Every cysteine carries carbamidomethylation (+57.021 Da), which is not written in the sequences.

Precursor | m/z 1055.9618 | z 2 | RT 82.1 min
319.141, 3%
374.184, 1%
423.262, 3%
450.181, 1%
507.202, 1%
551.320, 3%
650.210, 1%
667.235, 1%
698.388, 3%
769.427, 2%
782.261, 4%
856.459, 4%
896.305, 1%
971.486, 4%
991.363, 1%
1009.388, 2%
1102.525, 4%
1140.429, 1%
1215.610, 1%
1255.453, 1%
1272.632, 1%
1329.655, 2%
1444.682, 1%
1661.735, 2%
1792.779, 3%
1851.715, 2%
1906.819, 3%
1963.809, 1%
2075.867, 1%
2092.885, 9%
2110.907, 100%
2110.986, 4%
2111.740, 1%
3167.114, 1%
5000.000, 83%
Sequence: FGNMGCDGGLMDSAFQYIK - 99%
Monoisotopic mass: 2109.8958 Da
Precursor error: +6.3 ppm
Explained intensity: 60%
Bonds covered: 16 of 18
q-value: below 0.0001
Measured neutral mass: 2109.909 Da
Order not fixed by the main ion series: F1-G2, I18-K19
Labelled peaks: 423.262 -> y3 +YIK, 551.320 -> y4 +Q, 698.388 -> y5 +F, 769.427 -> y6 +A, 856.459 -> y7 +S, 971.486 -> y8 +D, 1102.525 -> y9 +M, 1215.610 -> y10 +L, 1272.632 -> y11 +G, 1329.655 -> y12 +G, 1444.682 -> y13 +D, 1661.735 -> y15 +GC, 1792.779 -> y16 +M, 1906.819 -> y17 +N, 319.141 -> b3 +FGN, 450.181 -> b4 +M, 507.202 -> b5 +G, 667.235 -> b6 +C, 782.261 -> b7 +D, 896.305 -> b9 +GG, 1009.388 -> b10 +L, 1140.429 -> b11 +M, 1255.453 -> b12 +D, 1851.715 -> b17, 650.210 -> b6-NH3, 2110.907 -> prec

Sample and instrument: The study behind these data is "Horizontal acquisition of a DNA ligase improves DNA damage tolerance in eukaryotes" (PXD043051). Origin (species): Adineta vaga. Protein cleavage by trypsin. Instrument: timsTOF Pro.